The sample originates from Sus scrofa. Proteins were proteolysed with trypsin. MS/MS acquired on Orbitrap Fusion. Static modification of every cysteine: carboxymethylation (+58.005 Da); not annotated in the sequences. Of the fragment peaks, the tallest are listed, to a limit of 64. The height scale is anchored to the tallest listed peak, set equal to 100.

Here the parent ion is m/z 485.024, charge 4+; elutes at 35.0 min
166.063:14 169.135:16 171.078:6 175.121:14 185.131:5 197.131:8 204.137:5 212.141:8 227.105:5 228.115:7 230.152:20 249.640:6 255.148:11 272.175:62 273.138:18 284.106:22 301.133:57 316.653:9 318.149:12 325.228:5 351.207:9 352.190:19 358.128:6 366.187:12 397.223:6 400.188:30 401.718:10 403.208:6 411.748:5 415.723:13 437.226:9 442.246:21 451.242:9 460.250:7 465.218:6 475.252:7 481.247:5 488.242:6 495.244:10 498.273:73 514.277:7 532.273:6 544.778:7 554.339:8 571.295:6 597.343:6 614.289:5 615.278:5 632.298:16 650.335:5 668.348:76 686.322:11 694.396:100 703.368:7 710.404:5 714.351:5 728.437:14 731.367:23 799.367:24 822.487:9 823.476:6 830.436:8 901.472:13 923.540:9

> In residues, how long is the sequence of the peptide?
Residues: 18.

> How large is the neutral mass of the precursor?
A neutral mass of 1936.067 Da follows from (m/z − 1.00728) × 4.

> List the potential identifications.
VNHHSGVVALTKPVPEPR - 0.99

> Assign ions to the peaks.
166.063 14 ?
169.135 16 int(PV-CO)
171.078 6 ?
175.121 14 y(1)
185.131 5 int(AL)
197.131 8 int(PV)
204.137 5 ?
212.141 8 int(TK-H2O)
227.105 5 int(PE)
228.115 7 ?
230.152 20 int(TK)
249.640 6 y(4)^2
255.148 11 y(2)-NH3
272.175 62 y(2)
273.138 18 ?
284.106 22 ?
301.133 57 ?
316.653 9 b(6)^2
318.149 12 ?
325.228 5 int(KPV)
351.207 9 ?
352.190 19 ?
358.128 6 ?
366.187 12 b(7)^2
397.223 6 ?
400.188 30 ?
401.718 10 ?
403.208 6 ?
411.748 5 y(7)^2
415.723 13 b(8)^2
437.226 9 ?
442.246 21 ?
451.242 9 b(9)^2
460.250 7 a(4)
465.218 6 ?
475.252 7 ?
481.247 5 y(4)-NH3
488.242 6 b(4)
495.244 10 ?
498.273 73 y(4)
514.277 7 ?
532.273 6 ?
544.778 7 ?
554.339 8 y(10)^2
571.295 6 ?
597.343 6 y(5)
614.289 5 b(6)-H2O
615.278 5 ?
632.298 16 b(6)
650.335 5 ?
668.348 76 ?
686.322 11 ?
694.396 100 y(6)
703.368 7 a(7)
710.404 5 ?
714.351 5 ?
728.437 14 ?
731.367 23 b(7)
799.367 24 ?
822.487 9 y(7)
823.476 6 ?
830.436 8 b(8)
901.472 13 b(9)
923.540 9 y(8)

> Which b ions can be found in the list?
b4, b6, b7, b8 and b9.

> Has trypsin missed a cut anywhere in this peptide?
No missed cleavages.